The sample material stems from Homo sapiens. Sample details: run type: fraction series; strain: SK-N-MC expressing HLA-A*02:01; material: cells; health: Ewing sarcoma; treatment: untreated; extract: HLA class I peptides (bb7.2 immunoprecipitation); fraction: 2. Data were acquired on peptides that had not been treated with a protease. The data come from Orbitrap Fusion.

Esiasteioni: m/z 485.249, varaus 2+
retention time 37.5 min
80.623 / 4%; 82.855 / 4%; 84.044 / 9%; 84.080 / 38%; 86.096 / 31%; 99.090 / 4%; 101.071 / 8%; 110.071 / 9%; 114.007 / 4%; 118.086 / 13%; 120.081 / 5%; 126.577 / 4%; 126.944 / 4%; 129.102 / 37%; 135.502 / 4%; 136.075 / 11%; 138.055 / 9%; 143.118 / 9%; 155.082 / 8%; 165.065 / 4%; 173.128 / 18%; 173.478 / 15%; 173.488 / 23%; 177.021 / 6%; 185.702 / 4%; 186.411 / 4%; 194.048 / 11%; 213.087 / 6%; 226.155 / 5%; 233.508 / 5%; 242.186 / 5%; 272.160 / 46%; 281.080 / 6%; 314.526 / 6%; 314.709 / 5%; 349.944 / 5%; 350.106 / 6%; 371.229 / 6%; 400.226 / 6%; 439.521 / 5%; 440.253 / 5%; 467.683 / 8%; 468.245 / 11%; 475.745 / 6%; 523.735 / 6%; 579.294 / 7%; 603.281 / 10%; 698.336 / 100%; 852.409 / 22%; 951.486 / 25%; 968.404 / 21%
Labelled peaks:
| m/z | ion |
|---|---|
| 118.086 | y1+ +V |
| 272.160 | y3+ +PG |
| 242.186 | b2+ +KL |
| 371.229 | b3+ +E |
| 698.336 | b6+ +DPD |
| 852.409 | b8+ +PG |
| 468.245 | b4-H2O+ |
| 84.044 | imm E-H2O |
| 84.080 | imm K-NH3 |
| 86.096 | imm L/I |
Peptide call: KLEDPDPGV, 95%
Molecular formula: C42H68N10O16
Matched intensity: 44%
Backbone bonds with an ion: 4 of 8
Protein's organism: Homo sapiens